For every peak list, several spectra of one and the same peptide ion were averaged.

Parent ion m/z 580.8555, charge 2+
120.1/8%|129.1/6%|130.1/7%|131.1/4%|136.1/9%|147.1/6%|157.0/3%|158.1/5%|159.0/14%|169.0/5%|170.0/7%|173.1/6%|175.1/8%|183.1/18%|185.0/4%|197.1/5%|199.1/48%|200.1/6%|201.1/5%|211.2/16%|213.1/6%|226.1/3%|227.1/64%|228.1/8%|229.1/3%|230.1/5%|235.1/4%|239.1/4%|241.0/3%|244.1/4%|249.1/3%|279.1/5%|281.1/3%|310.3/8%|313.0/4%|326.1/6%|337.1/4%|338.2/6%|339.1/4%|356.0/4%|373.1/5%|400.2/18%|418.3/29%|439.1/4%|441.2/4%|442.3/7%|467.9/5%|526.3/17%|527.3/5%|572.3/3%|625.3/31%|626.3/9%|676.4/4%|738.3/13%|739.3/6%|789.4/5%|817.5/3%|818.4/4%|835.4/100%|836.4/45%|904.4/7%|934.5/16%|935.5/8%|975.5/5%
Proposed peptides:
1. LLVPLVSTYR, 0.99
Modified residues: none; Monoisotopic mass: 1159.6965 Da; Share of listed intensity explained: 63%; Bond coverage: 8 of 9; Order taken from the database: none
Ions assigned: 136.1 [immonium Y] | 157.0 [y1-H2O] | 158.1 [y1-NH3] | 175.1 [y1] | 199.1 [a2] | 227.1 [b2] | 326.1 [b3] | 338.2 [y2] | 418.3 [y7 2+] | 439.1 [y3] | 526.3 [y4] | 527.3 [y4 iso1] | 625.3 [y5] | 626.3 [y5 iso1] | 738.3 [y6] | 739.3 [y6 iso1] | 818.4 [y7-NH3] | 835.4 [y7] | 836.4 [y7 iso1] | 934.5 [y8] | 935.5 [y8 iso1]

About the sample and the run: The biological material was derived from Zea mays. Fragmentation | HCD. Fragment tolerance: 0.5 m/z.